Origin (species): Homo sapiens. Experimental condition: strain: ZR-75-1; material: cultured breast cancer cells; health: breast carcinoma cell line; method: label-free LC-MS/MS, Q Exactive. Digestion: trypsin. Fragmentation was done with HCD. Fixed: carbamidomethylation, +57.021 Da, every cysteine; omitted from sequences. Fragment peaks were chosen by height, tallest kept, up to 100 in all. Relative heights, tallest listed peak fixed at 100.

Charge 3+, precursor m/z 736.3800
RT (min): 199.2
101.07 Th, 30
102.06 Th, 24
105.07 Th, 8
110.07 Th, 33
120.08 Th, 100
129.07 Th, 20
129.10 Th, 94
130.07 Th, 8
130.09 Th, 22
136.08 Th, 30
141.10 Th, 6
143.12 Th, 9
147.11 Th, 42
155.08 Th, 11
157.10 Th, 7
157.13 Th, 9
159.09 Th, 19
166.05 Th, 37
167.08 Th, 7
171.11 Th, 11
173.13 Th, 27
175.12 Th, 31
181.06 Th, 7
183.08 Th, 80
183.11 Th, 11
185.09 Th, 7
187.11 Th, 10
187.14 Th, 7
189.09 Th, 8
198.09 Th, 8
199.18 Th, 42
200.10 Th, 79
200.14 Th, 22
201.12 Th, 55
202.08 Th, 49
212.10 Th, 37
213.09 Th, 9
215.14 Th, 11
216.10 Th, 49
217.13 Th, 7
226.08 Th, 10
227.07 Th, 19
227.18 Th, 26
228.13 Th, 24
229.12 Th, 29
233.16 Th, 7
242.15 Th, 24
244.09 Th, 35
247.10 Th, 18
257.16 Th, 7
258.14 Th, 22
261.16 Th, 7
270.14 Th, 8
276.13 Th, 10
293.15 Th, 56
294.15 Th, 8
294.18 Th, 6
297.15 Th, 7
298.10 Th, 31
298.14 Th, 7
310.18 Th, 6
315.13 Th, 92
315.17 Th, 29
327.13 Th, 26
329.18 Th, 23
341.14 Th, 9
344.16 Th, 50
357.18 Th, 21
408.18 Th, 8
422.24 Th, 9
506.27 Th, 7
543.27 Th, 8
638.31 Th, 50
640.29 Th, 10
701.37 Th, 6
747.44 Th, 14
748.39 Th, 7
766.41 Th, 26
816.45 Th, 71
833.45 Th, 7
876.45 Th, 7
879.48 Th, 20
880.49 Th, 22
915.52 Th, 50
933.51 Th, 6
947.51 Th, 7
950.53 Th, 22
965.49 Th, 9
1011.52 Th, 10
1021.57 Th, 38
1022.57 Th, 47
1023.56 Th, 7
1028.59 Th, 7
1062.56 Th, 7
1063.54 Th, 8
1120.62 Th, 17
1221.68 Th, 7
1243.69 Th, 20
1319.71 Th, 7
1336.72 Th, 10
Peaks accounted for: 147.11 = y1 +K | 422.24 = y3 +FQ | 638.31 = y5 +SE | 766.41 = y6 +K | 879.48 = y7 +L | 950.53 = y8 +A | 1021.57 = y9 +A | 1120.62 = y10 +V | 1221.68 = y11 +T | 1336.72 = y12 +N(deam) | 200.10 = b2 +AQ | 315.13 = b3 +D | 129.10 = y1-H2O | 130.09 = y1-NH3 | 257.16 = y2-H2O | 258.14 = y2-NH3 | 748.39 = y6-H2O | 933.51 = y8-NH3 | 183.08 = b2-NH3 | 298.10 = b3-NH3 | 242.15 = int(VAA) | 297.15 = int(LSN-H2O) | 315.17 = int(LSN) | 357.18 = int(QDL) | 101.07 = Imm-Q | 102.06 = Imm-E | 120.08 = Imm-F | 880.49 = y7 M+1 | 1022.57 = y9 M+1
Proposed sequence: AQDLSNLEN(deam)TVAALKSEFQK 0.60 / AQDLSN(deam)LENTVAALKSEFQK 0.30 / AQDLSNLENTVAALKSEFQK isolated at M+1 0.05
Source protein: Leucine zipper transcription factor-like protein 1 (LZTFL1, Q9NQ48)
Position in protein: 205-224